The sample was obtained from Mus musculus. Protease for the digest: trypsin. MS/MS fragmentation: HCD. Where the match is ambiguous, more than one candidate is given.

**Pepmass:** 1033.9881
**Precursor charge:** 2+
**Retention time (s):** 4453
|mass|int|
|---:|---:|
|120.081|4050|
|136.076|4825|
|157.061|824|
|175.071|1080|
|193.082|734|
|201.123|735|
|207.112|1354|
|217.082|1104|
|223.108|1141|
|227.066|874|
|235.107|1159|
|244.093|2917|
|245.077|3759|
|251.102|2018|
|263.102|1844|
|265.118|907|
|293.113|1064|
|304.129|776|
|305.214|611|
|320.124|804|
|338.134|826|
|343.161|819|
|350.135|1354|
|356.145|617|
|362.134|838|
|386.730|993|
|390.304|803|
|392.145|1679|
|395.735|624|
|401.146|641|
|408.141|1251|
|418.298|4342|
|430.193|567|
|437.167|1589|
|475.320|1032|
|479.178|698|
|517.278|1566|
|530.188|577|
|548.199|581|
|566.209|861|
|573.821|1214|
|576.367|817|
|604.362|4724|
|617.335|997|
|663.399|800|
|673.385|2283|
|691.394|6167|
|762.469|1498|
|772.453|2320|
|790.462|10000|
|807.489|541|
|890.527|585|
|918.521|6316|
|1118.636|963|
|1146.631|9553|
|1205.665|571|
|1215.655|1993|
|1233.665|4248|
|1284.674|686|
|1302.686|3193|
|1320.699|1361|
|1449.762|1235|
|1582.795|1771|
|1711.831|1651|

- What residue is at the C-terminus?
  The residue is serine (S).

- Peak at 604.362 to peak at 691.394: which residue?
  The gap comes to 87.032. The residue that fits is serine (S), residue mass 87.032.

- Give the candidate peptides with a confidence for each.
  [+304.2071]-LGESVQDLSSFDEYSS
Probability correct: 99%
Other contenders: none found

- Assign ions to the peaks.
  790.46	b5
1146.63	b8
918.52	b6
691.39	b4
136.08	imm Y
604.36	b3
418.30	b1
1233.67	b9
120.08	imm F
245.08	int DE
1302.69	b10-H2O
244.09	int QD
772.45	b5-H2O
673.39	b4-H2O
251.10	int YS
1215.66	b9-H2O
263.10	int FD
1582.80	b12
392.15	int FDE
1711.83	b13
437.17	int SSFD
762.47	a5
1320.70	b10
207.11	int SF-CO
350.14	int SFD
408.14	int DEY
1449.76	b11-H2O
235.11	int SF
223.11	int YS-CO
217.08	int ES
175.07	y2-H2O
293.11	int EY
475.32	b2
1118.64	a8
265.12	int EY-CO
227.07	int DE-H2O
338.13	y3-H2O
343.16	int VQD
576.37	a3
390.30	a1
663.40	a4
201.12	int LS
193.08	y2
479.18	int SFDE
356.15	y3
305.21	tag ion
890.53	a6
1205.67	a9
430.19	int SVQD

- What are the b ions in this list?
  b1, b2, b3, b4, b5, b6, b8, b9, b10, b12 and b13.

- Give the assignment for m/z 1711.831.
  At m/z 1711.831: b13, corresponding to the first 13 residues (LGESVQDLSSFDE), charge 1+.